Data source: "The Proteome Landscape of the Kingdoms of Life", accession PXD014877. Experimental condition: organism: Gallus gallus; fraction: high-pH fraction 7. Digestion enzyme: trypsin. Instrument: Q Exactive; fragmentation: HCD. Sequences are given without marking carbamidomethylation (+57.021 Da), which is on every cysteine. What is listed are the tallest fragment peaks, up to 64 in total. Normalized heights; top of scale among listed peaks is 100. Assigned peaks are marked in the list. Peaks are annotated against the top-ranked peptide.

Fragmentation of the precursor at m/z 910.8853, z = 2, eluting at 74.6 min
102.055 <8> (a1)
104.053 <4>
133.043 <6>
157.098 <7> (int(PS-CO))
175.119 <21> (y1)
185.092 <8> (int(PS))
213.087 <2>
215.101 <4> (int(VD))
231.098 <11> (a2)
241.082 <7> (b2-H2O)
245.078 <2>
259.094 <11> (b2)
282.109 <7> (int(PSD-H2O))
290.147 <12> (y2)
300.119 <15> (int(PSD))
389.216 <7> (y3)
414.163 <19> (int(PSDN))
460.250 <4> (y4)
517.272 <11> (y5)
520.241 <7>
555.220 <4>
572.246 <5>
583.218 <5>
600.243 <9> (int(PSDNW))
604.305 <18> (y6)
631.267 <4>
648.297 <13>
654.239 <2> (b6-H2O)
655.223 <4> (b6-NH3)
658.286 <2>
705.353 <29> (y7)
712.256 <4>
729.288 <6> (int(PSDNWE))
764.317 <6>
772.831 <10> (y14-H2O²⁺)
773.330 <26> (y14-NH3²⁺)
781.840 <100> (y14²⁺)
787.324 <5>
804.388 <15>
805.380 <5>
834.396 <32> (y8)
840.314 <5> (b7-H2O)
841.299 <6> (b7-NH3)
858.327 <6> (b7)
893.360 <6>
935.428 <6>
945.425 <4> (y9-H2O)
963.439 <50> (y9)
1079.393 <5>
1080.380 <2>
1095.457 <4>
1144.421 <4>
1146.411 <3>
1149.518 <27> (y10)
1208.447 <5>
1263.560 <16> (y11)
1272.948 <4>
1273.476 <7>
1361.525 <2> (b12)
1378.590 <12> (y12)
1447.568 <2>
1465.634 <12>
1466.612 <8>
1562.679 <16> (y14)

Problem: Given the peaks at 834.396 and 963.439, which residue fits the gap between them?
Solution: The residue mass of glutamate (E) is 129.043, which matches the gap of 129.043.

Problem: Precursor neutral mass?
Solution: 1819.756 Da [(m/z − 1.00728) × 2].

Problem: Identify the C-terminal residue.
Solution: R, arginine.

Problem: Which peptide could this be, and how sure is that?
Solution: EEPSDNWEETSGAVDR, near certain

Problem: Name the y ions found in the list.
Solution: y1, y2, y3, y4, y5, y6, y7, y8, y9, y10, y11, y12 and y14.

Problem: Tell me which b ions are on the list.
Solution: b2, b7 and b12.

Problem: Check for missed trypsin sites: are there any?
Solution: Missed cleavages: none.